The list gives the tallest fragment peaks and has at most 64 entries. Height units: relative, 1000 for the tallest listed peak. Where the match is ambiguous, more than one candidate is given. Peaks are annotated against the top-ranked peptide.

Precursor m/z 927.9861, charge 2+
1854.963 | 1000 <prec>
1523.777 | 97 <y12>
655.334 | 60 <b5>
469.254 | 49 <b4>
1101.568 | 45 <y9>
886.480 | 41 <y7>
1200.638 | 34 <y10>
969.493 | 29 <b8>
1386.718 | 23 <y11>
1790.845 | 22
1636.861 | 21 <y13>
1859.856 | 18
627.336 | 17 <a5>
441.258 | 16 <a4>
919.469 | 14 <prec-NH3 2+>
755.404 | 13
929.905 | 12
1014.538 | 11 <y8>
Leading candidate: AFIHWVSQPLVC[+57.0215]EIR (confidence 0.99)
PTMs: carbamidomethylation on C12
Error: -1.8 ppm
Explained intensity: 96%
Bond coverage: 7 of 14
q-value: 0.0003
From protein: Glutamine--tRNA ligase (Qars1, Q8BML9)
Protein positions: 676-690
Measured neutral mass: 1853.958 Da
Stretches of unproven order: A1-F2, P9-R15

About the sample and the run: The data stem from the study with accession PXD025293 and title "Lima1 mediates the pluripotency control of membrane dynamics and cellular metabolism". The sample was sourced from Mus musculus. Experimental condition: treatment: proximity-dependent biotinylation of Lima1 interactors; extract: anti-biotin antibody enrichment of biotinylated peptides. Enzyme: trypsin. Data were collected on timsTOF Pro. Fragment m/z values are singly charged equivalents where a charge could be assigned, and as recorded otherwise.